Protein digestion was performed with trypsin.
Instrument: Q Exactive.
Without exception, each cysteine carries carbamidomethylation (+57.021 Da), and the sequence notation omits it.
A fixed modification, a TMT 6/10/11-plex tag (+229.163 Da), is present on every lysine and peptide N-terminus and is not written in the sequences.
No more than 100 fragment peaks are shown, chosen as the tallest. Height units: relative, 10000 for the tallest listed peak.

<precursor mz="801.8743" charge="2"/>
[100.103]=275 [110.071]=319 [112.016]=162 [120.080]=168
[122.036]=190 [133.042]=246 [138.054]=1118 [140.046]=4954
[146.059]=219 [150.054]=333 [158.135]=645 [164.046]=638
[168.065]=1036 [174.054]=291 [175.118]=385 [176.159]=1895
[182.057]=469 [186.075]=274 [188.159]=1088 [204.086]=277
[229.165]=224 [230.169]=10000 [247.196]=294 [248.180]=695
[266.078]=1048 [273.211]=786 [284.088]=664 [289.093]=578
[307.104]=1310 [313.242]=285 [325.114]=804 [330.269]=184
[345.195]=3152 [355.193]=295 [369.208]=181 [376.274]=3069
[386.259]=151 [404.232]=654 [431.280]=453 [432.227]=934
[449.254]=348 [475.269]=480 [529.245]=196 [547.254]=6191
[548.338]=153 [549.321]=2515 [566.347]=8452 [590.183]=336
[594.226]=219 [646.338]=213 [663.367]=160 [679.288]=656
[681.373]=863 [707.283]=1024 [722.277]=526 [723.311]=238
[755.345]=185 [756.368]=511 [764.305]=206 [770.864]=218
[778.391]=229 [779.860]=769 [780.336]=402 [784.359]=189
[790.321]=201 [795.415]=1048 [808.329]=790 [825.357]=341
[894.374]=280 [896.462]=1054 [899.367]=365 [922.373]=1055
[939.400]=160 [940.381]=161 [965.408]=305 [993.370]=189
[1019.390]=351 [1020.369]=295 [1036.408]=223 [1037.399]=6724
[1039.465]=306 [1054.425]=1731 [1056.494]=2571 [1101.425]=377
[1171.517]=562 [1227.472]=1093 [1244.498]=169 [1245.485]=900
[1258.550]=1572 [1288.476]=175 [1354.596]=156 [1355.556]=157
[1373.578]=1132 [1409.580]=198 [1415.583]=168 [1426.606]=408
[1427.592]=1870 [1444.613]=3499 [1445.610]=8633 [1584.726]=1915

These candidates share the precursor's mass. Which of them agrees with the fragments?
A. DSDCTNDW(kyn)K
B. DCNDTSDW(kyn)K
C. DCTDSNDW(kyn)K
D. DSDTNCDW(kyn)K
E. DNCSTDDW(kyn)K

DSDCTNDW(kyn)K, candidate A. Matched b and y fragment ions: 16 for A, 8 for B, 10 for C, 12 for D and 8 for E.

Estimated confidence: probable
Ion assignments:
| m/z | ion |
|---|---|
| 133.042 | immonium C(cam) |
| 230.169 | whole tag |
| 345.195 | b1 |
| 376.274 | y1 |
| 404.232 | a2 |
| 432.227 | b2 |
| 529.245 | b3-H2O |
| 547.254 | b3 |
| 548.338 | y2-H2O |
| 549.321 | y2-NH3 |
| 566.347 | y2 |
| 663.367 | y3-H2O |
| 679.288 | a4 |
| 681.373 | y3 |
| 707.283 | b4 |
| 778.391 | y4-NH3 |
| 780.336 | a5 |
| 790.321 | b5-H2O |
| 795.415 | y4 |
| 808.329 | b5 |
| 894.374 | a6 |
| 896.462 | y5 |
| 922.373 | b6 |
| 1019.390 | b7-H2O |
| 1020.369 | b7-NH3 |
| 1037.399 | b7 |
| 1039.465 | y6-NH3 |
| 1056.494 | y6 |
| 1171.517 | y7 |
| 1227.472 | b8 |
| 1258.550 | y8 |